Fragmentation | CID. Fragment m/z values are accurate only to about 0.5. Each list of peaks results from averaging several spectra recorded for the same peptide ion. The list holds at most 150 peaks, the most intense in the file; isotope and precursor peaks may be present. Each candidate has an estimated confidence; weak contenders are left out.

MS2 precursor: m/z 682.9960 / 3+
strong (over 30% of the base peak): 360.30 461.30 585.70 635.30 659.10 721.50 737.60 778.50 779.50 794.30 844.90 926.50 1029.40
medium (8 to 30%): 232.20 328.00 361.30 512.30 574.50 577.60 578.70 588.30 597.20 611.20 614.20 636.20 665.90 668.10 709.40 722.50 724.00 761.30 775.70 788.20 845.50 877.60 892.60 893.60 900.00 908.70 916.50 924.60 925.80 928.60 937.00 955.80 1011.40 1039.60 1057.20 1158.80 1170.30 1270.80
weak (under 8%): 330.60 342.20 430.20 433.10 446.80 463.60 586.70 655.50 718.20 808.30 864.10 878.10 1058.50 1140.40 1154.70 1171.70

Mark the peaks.
232.20  y2
342.20  y3-H2O
360.30  y3
361.30  y3 isotope
461.30  y4
574.50  y5
585.70  b10++
635.30  b11++
721.50  y6
722.50  y6 isotope
737.60  b13++
778.50  y7
794.30  b14++
864.10  y16++
877.60  y8
908.70  b16++
937.00  b17++

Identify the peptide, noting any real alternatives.
C(+57.02)C(+57.02)QPIPGDEIVGFITQGR - 99%